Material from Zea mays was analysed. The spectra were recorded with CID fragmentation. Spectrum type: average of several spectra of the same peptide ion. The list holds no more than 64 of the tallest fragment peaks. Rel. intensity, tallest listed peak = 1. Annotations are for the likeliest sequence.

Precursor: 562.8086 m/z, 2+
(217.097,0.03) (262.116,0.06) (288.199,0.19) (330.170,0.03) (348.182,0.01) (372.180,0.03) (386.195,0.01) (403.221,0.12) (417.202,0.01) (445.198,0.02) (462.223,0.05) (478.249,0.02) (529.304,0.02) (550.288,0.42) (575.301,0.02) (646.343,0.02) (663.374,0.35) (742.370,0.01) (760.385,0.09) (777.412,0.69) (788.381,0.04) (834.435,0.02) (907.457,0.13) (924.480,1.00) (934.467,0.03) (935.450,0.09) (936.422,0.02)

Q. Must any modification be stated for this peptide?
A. No modification to report.

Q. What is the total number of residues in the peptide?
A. 9 residues long.

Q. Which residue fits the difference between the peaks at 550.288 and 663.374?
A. Difference 113.086, in line with leucine or isoleucine (L/I) (residue mass 113.084).

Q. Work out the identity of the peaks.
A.
288.20  y2 +LR
403.22  y3 +D
550.29  y4 +F
663.37  y5 +L
777.41  y6 +N
924.48  y7 +F
348.18  b3 +SIF
462.22  b4 +N
575.30  b5 +L
386.20  y3-NH3
646.34  y5-NH3
760.39  y6-NH3
907.46  y7-NH3
330.17  b3-H2O
445.20  b4-NH3
262.12  int. FN

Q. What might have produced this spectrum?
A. SIFNLFDLR [99%]

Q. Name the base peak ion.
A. m/z 924.480 corresponds to y7, i.e. the last 7 residues (FNLFDLR), charge 1+.